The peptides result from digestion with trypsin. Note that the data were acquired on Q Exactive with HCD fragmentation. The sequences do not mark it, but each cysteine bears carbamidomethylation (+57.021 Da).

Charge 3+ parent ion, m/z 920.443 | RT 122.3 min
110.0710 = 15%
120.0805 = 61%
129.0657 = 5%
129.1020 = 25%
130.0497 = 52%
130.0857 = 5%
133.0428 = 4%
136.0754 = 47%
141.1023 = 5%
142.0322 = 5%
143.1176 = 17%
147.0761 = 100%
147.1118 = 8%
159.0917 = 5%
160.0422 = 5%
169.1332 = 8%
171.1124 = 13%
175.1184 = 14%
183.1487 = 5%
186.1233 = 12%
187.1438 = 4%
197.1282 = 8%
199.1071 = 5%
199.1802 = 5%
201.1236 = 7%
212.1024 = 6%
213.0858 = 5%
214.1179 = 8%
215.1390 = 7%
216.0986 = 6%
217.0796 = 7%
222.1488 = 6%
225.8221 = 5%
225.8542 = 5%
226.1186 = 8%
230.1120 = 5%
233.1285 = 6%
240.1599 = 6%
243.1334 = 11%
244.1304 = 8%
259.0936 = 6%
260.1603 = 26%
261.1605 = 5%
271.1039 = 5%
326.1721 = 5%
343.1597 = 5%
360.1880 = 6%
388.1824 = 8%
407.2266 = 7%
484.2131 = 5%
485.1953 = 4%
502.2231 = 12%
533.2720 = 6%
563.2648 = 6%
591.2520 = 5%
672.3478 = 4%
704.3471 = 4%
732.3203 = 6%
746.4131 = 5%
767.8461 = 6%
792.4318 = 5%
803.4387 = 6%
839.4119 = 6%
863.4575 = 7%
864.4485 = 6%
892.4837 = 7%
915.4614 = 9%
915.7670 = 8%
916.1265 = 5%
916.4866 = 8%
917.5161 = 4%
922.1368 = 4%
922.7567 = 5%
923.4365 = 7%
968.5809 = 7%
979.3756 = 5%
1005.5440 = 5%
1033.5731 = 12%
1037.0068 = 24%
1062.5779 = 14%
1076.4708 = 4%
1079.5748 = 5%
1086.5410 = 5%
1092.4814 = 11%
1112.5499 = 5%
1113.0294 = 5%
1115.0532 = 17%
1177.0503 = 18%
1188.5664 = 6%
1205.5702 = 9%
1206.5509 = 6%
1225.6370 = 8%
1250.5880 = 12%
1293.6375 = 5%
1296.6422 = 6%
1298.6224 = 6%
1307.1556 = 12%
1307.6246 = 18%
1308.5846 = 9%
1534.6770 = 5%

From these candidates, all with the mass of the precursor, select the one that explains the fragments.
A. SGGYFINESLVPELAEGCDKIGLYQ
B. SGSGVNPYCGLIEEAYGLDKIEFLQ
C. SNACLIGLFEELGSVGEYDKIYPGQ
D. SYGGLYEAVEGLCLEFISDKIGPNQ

B.

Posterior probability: 99%
Ion assignments: y1 (147.0761), y2 (260.1603), y3 (407.2266), y7 (892.4837), y8 (1005.5440), y9 (1062.5779), y10 (1225.6370), b5 (388.1824), b6 (502.2231), b10 (979.3756), b11 (1092.4814), b12 (1205.5702), b15 (1534.6770), b21++ (1112.5499), b22++ (1177.0503), b23++ (1250.5880), y1-H2O (129.0657), y1-NH3 (130.0497), y2-NH3 (243.1334), b4-H2O (271.1039), b6-H2O (484.2131), b6-NH3 (485.1953), b24-NH3++ (1298.6224), a5 (360.1880), internal-GL-CO (143.1176), internal-GL (171.1124), internal-VN-CO (186.1233), internal-NP (212.1024), internal-VN (214.1179), internal-DK (244.1304), internal-EE (259.0936), internal-FL (261.1605), internal-PYCGLI (704.3471), imm. F (120.0805), imm. C(cam) (133.0428), imm. Y (136.0754)